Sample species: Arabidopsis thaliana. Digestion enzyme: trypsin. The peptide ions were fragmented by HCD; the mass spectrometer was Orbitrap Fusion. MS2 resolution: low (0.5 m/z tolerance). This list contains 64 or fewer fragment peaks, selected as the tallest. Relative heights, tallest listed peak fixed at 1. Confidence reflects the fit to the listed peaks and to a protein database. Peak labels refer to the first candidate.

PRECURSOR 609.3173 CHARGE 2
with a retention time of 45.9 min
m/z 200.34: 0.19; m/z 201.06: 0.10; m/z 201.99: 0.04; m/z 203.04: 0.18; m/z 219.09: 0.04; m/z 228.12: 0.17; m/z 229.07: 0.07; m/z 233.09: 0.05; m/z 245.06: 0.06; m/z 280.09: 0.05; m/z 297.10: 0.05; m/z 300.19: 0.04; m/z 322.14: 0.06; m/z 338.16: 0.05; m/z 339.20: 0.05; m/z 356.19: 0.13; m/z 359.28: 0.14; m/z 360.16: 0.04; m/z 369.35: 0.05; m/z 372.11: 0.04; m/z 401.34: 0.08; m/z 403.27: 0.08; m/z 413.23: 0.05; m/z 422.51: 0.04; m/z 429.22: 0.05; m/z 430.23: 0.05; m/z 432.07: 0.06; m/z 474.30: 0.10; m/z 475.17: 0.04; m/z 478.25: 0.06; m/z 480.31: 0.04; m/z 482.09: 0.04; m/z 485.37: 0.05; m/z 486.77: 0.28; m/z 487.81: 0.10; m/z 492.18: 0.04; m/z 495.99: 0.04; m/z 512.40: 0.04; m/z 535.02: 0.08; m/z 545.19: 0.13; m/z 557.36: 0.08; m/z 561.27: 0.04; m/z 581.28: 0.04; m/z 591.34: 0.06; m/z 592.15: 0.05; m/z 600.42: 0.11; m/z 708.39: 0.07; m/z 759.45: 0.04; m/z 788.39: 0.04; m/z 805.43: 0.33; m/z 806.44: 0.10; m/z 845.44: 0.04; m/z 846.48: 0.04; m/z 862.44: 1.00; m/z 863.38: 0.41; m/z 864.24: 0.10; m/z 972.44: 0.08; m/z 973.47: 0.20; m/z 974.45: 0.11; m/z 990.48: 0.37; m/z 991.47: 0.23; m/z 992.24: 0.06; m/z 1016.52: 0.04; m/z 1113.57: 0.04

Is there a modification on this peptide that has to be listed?
No modifications to list.

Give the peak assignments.
228.12: b2, 338.16: b3-H2O, 339.20: b3-NH3, 356.19: b3, 359.28: y3, 360.16: y3 isotope, 403.27: y7 2+, 413.23: b4, 474.30: y4, 475.17: y4 isotope, 486.77: y9-H2O 2+, 492.18: b5-H2O, 545.19: y5, 600.42: parent-H2O 2+, 708.39: y6, 788.39: y7-NH3, 805.43: y7, 806.44: y7 isotope, 845.44: y8-NH3, 862.44: y8, 863.38: y8 isotope, 972.44: y9-H2O, 973.47: y9-NH3, 974.45: y9-NH3 isotope, 990.48: y9, 991.47: y9 isotope

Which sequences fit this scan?
NLQGPYADALR
Match probability: 0.99

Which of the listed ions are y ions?
y3, y4, y5, y6, y7, y8 and y9.

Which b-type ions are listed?
b2, b3 and b4.